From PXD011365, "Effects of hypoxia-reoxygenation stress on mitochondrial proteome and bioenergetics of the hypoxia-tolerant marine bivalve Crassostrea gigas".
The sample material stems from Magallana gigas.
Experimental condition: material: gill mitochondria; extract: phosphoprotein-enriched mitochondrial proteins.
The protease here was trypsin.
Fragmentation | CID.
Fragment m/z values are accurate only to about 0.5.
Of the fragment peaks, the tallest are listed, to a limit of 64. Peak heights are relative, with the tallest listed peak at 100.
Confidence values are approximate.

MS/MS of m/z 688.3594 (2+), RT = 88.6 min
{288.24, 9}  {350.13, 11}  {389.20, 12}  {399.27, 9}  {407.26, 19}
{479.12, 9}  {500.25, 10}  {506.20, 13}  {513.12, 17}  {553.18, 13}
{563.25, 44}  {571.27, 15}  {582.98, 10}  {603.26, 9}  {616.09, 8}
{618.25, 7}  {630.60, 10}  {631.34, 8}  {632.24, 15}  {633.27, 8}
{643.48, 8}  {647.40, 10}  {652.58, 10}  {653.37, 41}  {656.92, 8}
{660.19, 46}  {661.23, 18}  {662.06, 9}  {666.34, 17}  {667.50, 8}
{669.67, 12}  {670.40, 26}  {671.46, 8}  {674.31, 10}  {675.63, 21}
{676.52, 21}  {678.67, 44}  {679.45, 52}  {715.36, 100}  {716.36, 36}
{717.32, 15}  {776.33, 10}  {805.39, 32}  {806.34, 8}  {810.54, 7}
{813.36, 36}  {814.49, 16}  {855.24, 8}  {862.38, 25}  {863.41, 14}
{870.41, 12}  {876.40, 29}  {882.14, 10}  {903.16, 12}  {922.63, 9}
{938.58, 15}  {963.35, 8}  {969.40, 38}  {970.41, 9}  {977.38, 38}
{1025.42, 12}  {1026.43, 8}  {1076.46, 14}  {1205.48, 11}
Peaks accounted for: 407.26 -> y3 +EMK | 506.20 -> y4 +V | 563.25 -> y5 +G | 805.39 -> y7 +LE | 876.40 -> y8 +A | 977.38 -> y9 +T | 1076.46 -> y10 +V | 1205.48 -> y11 +E | 603.26 -> y11^2 | 399.27 -> b4 | 500.25 -> b5 +T | 571.27 -> b6 +A | 813.36 -> b8 +LE | 870.41 -> b9 +G | 969.40 -> b10 +V | 674.31 -> y6-18 | 553.18 -> b6-18 | 666.34 -> b7-18 | 679.45 -> prec-18^2 | 667.50 -> b7-18+i | 806.34 -> y7+i | 814.49 -> b8+i | 970.41 -> b10+i
Leading candidate: AVEVTALEGVEMK (confidence 99%)
PTMs: none
Molecular formula: C59H102N14O21S
Explained intensity: 40%